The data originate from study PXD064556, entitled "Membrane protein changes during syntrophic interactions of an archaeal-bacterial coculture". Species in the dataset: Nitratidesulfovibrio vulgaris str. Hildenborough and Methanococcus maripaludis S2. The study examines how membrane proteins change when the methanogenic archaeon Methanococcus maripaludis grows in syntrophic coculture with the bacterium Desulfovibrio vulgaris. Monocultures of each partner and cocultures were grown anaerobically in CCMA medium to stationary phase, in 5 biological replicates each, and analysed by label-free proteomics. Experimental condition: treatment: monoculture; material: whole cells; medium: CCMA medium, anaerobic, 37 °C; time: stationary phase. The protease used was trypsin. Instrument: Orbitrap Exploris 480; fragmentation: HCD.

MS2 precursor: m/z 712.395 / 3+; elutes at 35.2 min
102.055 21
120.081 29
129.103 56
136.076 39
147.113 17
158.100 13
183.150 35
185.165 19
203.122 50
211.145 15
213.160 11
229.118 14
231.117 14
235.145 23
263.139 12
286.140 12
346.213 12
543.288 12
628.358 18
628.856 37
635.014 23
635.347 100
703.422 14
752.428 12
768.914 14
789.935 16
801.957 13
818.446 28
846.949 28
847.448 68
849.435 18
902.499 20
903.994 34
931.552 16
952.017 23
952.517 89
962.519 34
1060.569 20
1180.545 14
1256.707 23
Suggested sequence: VLEKYSELLEIDWKLKE
Estimated confidence: 90%
Modifications: none | Elemental formula: C100H159N21O30 | Share of listed intensity explained: 19% | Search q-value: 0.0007 | Protein: Glyceraldehyde-3-phosphate ferredoxin oxidoreductase (MMP0945, Q6LYP3) | Taxon: Methanococcus maripaludis | Neutral mass: 2134.163 Da | Order not shown by the fragments: V1-L2, E3-E7, E10-I11, W13-E17
Assigned peaks:
102.055 21 immonium E
120.081 29 ?
129.103 56 ?
136.076 39 immonium Y
147.113 17 ?
158.100 13 ?
183.150 35 ?
185.165 19 a2
203.122 50 ?
211.145 15 ?
213.160 11 b2
229.118 14 ?
231.117 14 ?
235.145 23 ?
263.139 12 ?
286.140 12 ?
346.213 12 ?
543.288 12 ?
628.358 18 ?
628.856 37 ?
635.014 23 ?
635.347 100 ?
703.422 14 y5
752.428 12 ?
768.914 14 ?
789.935 16 ?
801.957 13 ?
818.446 28 y6
846.949 28 ?
847.448 68 ?
849.435 18 b7
902.499 20 ?
903.994 34 ?
931.552 16 ?
952.017 23 ?
952.517 89 ?
962.519 34 b8
1060.569 20 y8
1180.545 14 ?
1256.707 23 ?